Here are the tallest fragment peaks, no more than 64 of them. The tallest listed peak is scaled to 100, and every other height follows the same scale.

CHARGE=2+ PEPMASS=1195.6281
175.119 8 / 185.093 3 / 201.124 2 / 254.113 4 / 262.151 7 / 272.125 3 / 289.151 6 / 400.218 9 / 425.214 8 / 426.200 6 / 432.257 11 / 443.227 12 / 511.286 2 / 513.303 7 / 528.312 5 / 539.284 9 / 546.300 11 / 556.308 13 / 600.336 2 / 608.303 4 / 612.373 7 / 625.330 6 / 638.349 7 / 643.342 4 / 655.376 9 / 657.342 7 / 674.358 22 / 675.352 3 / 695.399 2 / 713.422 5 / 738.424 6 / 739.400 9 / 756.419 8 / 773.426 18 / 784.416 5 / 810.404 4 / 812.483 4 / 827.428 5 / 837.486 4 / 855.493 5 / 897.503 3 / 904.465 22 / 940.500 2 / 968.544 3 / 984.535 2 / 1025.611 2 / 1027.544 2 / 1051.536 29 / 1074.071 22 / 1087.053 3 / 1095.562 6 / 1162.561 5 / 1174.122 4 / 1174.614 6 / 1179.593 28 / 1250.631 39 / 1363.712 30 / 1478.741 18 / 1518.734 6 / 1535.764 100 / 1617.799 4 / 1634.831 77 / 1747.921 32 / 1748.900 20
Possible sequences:
* VTPSSK(carb)IVGDLAQFMVQNGLSR	90%
PTMs: carbamylation on K6; Mass error: -0.3 ppm; Backbone bonds with an ion: 16 of 21; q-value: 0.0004; Precursor neutral mass: 2389.242 Da; Residues the ladder does not order: V1-T2, P3-K6, G19-L20
Fragment ions:
ion	m/z
y1	175.119
int(PS)	185.093
b2	201.124
int(PSS-H2O)	254.113
y2	262.151
int(PSS)	272.125
y4	432.257
int(PSSK(carb))	443.227
y5	546.300
int(PSSK(carb)I)	556.308
b6-H2O	625.330
b6	643.342
int(PSSK(carb)IV)	655.376
y6	674.358
b7-NH3	739.400
b7	756.419
y7	773.426
b8-H2O	837.486
b8	855.493
y8	904.465
b10	1027.544
y9	1051.536
y20-NH3^2	1087.053
y20^2	1095.562
y10-NH3	1162.561
y10	1179.593
y11	1250.631
y12	1363.712
y13	1478.741
y14-NH3	1518.734
y14	1535.764
y15	1634.831
y16	1747.921

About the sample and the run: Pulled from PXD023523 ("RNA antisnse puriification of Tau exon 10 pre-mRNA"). In terms of species, the sample is from Homo sapiens. The sample: strain: SH-SY5Y; material: cells; genotype: stably expressing Tau minigene; treatment: Tau minigene pre-mRNA probe pull-down; extract: RNA antisense purification after UV crosslinking. The enzyme used for digestion was trypsin. Fragmentation was carried out by HCD, with Q Exactive HF as the instrument.